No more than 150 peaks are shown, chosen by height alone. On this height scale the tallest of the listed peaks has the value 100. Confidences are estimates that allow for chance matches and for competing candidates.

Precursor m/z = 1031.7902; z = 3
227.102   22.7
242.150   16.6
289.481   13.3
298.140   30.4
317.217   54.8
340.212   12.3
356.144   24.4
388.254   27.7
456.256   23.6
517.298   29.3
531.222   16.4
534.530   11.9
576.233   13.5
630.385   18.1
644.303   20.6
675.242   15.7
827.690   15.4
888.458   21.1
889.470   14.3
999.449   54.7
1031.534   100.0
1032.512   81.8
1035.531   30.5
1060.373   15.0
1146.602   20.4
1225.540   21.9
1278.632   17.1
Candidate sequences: none found

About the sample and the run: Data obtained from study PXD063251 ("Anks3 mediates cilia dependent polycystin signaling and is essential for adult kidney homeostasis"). The biological material was derived from Mus musculus. The sample: strain: Pkd1 flox/flox; Pax8rtTA; TetOCre; material: primary kidney cell culture; extract: anti-Anks3 immunoprecipitate, 75 kDa gel band. The digesting enzyme was trypsin. Measured on Q Exactive Plus.